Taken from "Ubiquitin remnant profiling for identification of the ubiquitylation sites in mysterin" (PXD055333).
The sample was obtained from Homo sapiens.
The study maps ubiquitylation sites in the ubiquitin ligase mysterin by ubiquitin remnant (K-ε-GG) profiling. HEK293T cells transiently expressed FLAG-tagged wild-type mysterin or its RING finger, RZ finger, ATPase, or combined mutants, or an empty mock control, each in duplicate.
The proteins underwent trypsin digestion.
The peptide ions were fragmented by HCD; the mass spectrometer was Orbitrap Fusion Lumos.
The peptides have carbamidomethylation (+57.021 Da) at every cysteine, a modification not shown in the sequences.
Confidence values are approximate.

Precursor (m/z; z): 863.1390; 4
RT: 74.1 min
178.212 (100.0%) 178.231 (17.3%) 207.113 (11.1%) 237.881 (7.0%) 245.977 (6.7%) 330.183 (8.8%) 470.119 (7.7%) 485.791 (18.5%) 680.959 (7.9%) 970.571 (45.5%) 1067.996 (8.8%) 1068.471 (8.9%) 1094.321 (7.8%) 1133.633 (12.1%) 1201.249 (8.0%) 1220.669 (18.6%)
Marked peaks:
ion	m/z
a(2)	207.113
b(3)-18	330.183
y(8)^2	485.791
y(8)	970.571
y(18)^2	1067.996
y(9)	1133.633
y(10)	1220.669
Proposed sequence: FSISPDEDSSSYSSNSDFNYSYPTK(gg)QAALK
Conf.: 55%
Not ruled out: FSISPDEDSSSYSSNSDFNYSYPTKQAALK(gg) (prob. 5%)
The site of the modification is ambiguous.
Precursor neutral mass: 3448.527 Da